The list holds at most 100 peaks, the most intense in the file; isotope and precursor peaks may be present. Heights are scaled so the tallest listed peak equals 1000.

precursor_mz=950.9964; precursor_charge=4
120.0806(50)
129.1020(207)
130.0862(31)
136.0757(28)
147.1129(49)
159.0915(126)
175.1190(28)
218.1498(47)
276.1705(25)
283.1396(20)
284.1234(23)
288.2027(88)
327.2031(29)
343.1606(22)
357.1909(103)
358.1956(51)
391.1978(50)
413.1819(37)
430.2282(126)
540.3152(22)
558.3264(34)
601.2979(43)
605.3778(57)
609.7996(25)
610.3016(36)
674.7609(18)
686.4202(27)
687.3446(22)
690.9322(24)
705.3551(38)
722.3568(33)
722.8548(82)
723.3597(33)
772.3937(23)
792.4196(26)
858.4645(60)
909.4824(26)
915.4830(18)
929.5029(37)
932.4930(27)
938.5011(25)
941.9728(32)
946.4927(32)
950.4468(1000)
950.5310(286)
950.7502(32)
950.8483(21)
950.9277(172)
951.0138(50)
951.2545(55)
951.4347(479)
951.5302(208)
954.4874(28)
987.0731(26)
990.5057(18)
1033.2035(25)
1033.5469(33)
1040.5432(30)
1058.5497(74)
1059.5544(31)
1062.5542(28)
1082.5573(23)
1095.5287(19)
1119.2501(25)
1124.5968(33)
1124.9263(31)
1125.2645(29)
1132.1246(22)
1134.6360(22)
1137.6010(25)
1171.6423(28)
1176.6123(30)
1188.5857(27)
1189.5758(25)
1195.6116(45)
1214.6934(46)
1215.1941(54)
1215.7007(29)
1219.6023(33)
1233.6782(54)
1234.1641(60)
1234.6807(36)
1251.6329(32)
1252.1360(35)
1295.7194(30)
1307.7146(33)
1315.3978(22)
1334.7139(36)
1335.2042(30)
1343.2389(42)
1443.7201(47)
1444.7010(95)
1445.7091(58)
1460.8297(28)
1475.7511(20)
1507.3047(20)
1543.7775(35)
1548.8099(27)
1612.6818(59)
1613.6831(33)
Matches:
* KFDLNSPWEAFPVYRQPPESLKLEAGDKKPDAK | 0.99
Chemical formula: C175H266N44O51; Mass error: -0.2 ppm; Matched intensity: 28%; Precursor neutral mass: 3799.956 Da; Residues the ladder does not order: K1-F2, L4-S6, P7-W8, E9-A10, P12-L21, G26-D27, P30-D31
Interpreted peaks: 147.11 = y1; 218.15 = y2; 430.23 = y4; 558.33 = y5; 686.42 = y6; 858.46 = y8; 929.50 = y9; 1058.55 = y10; 1171.64 = y11; 1233.68 = y22++; 938.50 = y25+++; 1548.81 = y27++; 1137.60 = y30+++; 276.17 = b2; 391.20 = b3; 705.36 = b6; 1188.59 = b10; 1251.63 = b21++; 1124.60 = b29+++; 129.10 = y1-H2O; 130.09 = y1-NH3; 540.32 = y5-H2O; 1040.54 = y10-H2O; 1176.61 = y21-NH3++; 601.30 = b5-NH3; 687.34 = b6-H2O; 946.49 = precursor-H2O++++; 284.12 = int PDA; 343.16 = int DLN; 413.18 = int PWE; 120.08 = imm(F); 136.08 = imm(Y); 159.09 = imm(W); 1059.55 = y10 isotope; 1124.93 = b29+++ isotope; 1125.26 = b29+++ 2nd isotope; 1252.14 = b21++ isotope

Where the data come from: Organism: Homo sapiens. For digestion, trypsin was used. Fragmentation method: HCD.